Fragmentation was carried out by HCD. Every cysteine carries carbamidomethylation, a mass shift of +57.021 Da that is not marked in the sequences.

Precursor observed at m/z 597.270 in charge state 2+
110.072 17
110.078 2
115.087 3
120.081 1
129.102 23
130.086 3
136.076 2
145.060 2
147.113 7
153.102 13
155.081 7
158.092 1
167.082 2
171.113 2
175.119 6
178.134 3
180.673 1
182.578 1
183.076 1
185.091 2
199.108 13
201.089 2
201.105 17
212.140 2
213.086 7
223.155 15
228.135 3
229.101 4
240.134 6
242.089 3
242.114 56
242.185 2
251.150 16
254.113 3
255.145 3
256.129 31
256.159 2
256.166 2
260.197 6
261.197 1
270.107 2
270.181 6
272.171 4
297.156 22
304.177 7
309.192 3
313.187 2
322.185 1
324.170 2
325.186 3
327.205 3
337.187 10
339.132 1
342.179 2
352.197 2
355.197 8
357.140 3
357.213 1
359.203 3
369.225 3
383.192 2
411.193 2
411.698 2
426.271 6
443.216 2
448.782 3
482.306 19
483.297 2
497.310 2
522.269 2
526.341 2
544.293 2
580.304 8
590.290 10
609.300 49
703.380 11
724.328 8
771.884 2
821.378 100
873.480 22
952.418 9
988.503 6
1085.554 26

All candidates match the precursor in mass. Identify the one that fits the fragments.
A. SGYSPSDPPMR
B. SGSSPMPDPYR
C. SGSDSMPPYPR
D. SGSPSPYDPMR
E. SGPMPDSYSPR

E - SGPMPDSYSPR. b and y ions matched to peaks: 2 for A, 2 for B, 3 for C, 2 for D and 11 for E.

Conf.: probable, 90%
Peak assignments:
- y1 +R, 175.119
- y2 +P, 272.171
- y3 +S, 359.203
- y4 +Y, 522.269
- y5 +S, 609.300
- y6 +D, 724.328
- y7 +P, 821.378
- y7^2+, 411.193
- y8 +M, 952.418
- b2 +SG, 145.060
- b3 +P, 242.114
- y1-NH3, 158.092
- y2-NH3, 255.145
- y3-NH3, 342.179
- imm(Y), 136.076